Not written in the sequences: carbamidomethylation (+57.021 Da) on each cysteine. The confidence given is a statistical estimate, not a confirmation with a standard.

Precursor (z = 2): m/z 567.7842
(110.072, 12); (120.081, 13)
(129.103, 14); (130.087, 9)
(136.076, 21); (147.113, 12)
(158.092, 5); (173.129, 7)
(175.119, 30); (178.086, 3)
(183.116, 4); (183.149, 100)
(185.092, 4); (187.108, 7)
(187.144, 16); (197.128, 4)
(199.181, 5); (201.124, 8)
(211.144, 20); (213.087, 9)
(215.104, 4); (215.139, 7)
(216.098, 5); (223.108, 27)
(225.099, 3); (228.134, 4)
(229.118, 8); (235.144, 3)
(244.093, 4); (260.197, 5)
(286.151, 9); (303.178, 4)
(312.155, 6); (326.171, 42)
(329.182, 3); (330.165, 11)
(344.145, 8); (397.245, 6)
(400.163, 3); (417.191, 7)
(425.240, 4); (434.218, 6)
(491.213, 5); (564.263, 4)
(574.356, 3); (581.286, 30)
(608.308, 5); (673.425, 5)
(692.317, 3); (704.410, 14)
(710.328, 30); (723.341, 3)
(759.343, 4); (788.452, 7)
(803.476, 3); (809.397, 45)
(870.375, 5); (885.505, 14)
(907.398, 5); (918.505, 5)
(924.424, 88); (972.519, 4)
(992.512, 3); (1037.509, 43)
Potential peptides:
1. PLDVEFMQR - confident, 99%
Modifications: none
Elemental formula: C50H79N13O15S
Error: -0.1 ppm
Matched intensity: 66%
Cleavages seen: 8 of 8
Order not fixed by the main ion series: none
Annotation: 120.081: imm(F), 158.092: y1-NH3, 175.119: y1, 183.149: a2, 187.108: DV-CO internal, 201.124: LD-CO internal, 211.144: b2, 215.104: DV internal, 229.118: LD internal, 286.151: y2-NH3, 303.178: y2, 326.171: b3, 344.145: DVE internal, 397.245: a4, 417.191: y3-NH3, 425.240: b4, 434.218: y3, 491.213: DVEF internal, 564.263: y4-NH3, 581.286: y4, 692.317: y5-H2O, 710.328: y5, 809.397: y6, 907.398: y7-NH3, 924.424: y7, 1037.509: y8

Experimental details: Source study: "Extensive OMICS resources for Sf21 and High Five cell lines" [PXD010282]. The study covers Spodoptera frugiperda and Trichoplusia ni. Sample conditions: strain: Sf21; material: cells; extract: tryptic peptides, high pH reversed-phase prefractionated; method: MaxQuant Andromeda peak list, HCD FTMS. enzyme=trypsin. The peak lists were processed by MaxQuant, which moves fragments of known charge to their 1+ m/z.